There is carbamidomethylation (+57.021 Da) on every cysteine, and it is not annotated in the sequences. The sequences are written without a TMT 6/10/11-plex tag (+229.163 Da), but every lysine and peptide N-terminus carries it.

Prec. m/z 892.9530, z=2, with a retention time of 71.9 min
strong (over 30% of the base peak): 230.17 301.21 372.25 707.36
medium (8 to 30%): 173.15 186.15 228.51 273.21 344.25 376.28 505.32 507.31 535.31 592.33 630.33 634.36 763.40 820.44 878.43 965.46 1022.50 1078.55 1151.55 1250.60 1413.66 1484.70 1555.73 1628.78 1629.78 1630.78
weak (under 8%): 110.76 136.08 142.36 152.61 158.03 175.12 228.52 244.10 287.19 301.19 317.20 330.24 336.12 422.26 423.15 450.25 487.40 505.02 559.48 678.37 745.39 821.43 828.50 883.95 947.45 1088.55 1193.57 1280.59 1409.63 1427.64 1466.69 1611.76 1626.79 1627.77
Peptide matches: {"AAYGDISDEEEK": "99%"}
Molecular formula: C71[13C]8H123N15[15N]2O29
Protein: ISWI chromatin-remodeling complex ATPase ISW1 (ISW1, P38144)
Location: 840-851
Organism: Saccharomyces cerevisiae
Precursor neutral mass: 1783.891 Da
Order not shown by the fragments: none
Peak annotations:
136.08  imm(Y)
230.17  whole tag
273.21  a1
301.21  b1
336.12  internal YGD
344.25  a2
372.25  b2
376.28  y1
505.32  y2
507.31  a3
535.31  b3
592.33  b4
634.36  y3
707.36  b5
745.39  y4-18
763.40  y4
820.44  b6
878.43  y5
883.95  p-18(2+)
947.45  y6-18
965.46  y6
1022.50  b8
1078.55  y7
1151.55  b9
1193.57  y8
1250.60  y9
1280.59  b10
1409.63  b11
1413.66  y10
1466.69  y11-18
1484.70  y11

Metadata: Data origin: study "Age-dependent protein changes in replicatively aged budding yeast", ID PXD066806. Taxonomy: Saccharomyces cerevisiae. Sample conditions: strain: BY4743 (diploid); material: isolated nuclei. Digest: trypsin. Spectra from Q Exactive.